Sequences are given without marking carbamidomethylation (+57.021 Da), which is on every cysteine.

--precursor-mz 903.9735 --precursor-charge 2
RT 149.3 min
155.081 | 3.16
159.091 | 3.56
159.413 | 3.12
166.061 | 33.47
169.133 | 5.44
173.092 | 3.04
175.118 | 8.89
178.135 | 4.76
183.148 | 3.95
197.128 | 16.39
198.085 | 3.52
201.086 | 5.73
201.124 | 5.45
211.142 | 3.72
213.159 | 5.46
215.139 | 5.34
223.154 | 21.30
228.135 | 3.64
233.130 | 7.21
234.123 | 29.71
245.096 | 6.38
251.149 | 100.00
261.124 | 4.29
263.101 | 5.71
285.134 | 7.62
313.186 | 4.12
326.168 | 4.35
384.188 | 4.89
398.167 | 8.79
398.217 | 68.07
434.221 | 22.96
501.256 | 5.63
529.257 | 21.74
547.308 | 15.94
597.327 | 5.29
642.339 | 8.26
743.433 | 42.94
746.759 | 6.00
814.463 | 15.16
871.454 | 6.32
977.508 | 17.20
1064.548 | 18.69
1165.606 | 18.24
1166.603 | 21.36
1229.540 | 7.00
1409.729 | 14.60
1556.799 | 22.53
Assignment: IHFMLTSYAPVISAEK
Certainty: 0.99
Molecular formula: C84H131N19O23S
Calculated monoisotopic mass: 1805.9386 Da
Share of listed intensity explained: 71%
Bonds covered: 9 of 15
Measured neutral mass: 1805.932 Da
Residues whose order the peaks leave open: I1-H2, S7-Y8, P10-V11, S13-K16
Explained peaks:
internal PV-CO	169.133
internal AE-CO	173.092
internal PV	197.128
internal AE	201.086
internal IS	201.124
internal VI	213.159
internal LT	215.139
a2+	223.154
b2+	251.149
internal HF	285.134
b3+	398.217
y4+	434.221
b4+	529.257
y5+	547.308
b5+	642.339
y7+	743.433
y8+	814.463
y10+	1064.548
y11+	1165.606
y11+ iso1	1166.603
y13+	1409.729
y14+	1556.799

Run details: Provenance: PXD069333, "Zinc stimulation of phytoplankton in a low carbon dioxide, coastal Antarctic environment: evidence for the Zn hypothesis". The proteins were cleaved with trypsin. Measurements were performed with Orbitrap Fusion as the instrument.